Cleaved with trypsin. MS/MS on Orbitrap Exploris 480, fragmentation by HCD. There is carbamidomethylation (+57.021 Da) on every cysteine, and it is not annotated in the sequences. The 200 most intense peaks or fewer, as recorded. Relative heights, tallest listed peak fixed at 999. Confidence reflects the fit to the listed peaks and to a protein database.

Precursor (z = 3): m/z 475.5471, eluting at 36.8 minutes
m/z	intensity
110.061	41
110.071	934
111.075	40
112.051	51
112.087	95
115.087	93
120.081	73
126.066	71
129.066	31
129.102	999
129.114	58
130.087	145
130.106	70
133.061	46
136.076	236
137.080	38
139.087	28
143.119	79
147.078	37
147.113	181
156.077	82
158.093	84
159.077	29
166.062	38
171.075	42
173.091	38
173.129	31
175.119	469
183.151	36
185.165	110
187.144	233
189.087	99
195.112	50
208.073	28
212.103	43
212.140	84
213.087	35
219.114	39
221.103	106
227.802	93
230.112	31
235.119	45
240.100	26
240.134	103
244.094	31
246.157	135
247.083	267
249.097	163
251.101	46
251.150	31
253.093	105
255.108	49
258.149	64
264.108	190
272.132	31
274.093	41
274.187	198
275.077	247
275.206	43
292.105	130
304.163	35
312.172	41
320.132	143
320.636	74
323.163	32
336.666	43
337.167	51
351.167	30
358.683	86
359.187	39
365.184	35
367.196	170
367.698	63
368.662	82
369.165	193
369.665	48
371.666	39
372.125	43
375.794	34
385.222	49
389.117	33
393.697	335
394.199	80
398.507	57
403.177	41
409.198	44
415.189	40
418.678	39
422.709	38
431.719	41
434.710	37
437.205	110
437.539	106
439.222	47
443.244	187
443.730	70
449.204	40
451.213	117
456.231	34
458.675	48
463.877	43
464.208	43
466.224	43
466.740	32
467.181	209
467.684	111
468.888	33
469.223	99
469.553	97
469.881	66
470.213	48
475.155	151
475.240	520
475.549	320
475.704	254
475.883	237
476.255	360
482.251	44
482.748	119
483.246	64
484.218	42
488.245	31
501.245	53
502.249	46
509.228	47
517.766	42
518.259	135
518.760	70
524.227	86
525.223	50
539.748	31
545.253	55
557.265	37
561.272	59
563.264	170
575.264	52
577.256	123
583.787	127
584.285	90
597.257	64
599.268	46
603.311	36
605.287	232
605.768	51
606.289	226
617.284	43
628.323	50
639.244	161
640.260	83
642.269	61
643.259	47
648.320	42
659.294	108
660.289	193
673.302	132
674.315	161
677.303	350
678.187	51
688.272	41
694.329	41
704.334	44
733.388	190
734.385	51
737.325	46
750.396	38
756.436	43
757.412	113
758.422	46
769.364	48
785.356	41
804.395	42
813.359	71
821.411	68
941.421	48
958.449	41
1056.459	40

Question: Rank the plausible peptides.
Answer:
1) DRHDDYYRER (secure, 99%)

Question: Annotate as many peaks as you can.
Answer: Imm-H 110.071, Imm-H iso1 111.075, Imm-R-NH3 112.087, Imm-R 129.114, Imm-Y 136.076, Imm-Y iso1 137.080, y1-NH3 158.093, y1 175.119, b2-NH3 255.108, b2 272.132, y2 304.163, y4^2 312.172, b5^2 320.132, b5^2 iso1 320.636, y5^2 393.697, y5^2 iso1 394.199, b3 409.198, y9^3 437.205, y9^3 iso1 437.539, y3-NH3 443.244, y6^2 451.213, prec-NH3^3 469.881, prec-NH3^3 iso1 470.213, prec^3 475.549, prec^3 iso1 475.883, b4 524.227, y8^2 577.256, b5 639.244, y5-NH3 769.364